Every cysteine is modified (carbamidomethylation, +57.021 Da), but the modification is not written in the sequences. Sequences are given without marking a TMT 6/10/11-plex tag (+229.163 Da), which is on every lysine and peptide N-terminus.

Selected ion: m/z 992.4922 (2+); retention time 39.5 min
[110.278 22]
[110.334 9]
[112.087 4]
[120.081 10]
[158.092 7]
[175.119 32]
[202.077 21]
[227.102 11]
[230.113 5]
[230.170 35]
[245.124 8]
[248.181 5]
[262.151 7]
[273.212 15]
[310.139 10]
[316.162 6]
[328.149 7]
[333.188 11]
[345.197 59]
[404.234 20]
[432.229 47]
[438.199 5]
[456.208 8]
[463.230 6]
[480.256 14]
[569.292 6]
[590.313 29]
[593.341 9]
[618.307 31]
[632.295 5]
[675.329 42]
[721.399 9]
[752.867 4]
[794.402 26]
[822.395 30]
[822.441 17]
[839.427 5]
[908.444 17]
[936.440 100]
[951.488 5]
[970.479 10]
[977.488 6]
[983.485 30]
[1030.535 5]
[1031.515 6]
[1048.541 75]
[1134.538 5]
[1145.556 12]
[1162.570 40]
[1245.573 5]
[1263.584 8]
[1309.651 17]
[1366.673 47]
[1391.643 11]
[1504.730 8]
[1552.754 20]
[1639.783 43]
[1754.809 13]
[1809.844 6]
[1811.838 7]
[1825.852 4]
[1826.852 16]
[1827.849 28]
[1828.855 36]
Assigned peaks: 175.119 (y1), 262.151 (y2), 333.188 (y3), 480.256 (y4), 593.341 (y5), 721.399 (y6), 822.441 (y7), 951.488 (y8), 1048.541 (y9), 1309.651 (y11), 1366.673 (y12), 1552.754 (y13), 1639.783 (y14), 345.197 (b1), 432.229 (b2), 618.307 (b3), 675.329 (b4), 822.395 (b5), 936.440 (b6), 1263.584 (b9), 1391.643 (b10), 1504.730 (b11), 158.092 (y1-NH3), 245.124 (y2-NH3), 316.162 (y3-NH3), 463.230 (y4-NH3), 1030.535 (y9-H2O), 1031.515 (y9-NH3), 1145.556 (y10-NH3), 1245.573 (b9-H2O), 404.234 (a2), 590.313 (a3), 794.402 (a5), 908.444 (a6), 983.485 (precursor-H2O++), 227.102 (internal PE), 230.113 (internal TQ), 310.139 (internal PET-H2O), 328.149 (internal PET), 456.208 (internal PETQ), 569.292 (internal PETQL), 112.087 (imm(R-NH3)), 120.081 (imm(F)), 230.170 (intact tag)
Ranked matches:
#1 DSWGFNPETQLFASR - 0.99
Modified residues: only the fixed ones; Molecular formula: C87[13C]4H131N22[15N]O27; Calculated monoisotopic mass: 1982.9689 Da; Mass error: +0.5 ppm; Bond coverage: 14 of 14; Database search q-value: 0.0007; Order not fixed by the main ion series: none

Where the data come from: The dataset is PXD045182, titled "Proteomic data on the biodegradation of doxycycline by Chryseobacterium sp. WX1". Source species: Chryseobacterium sp. P567. Sample details: strain: WX1; material: cells; time: 24 h; medium: doxycycline degradation medium. The sample was digested using trypsin. The instrument in this experiment was Orbitrap Exploris 480; ions were fragmented by HCD.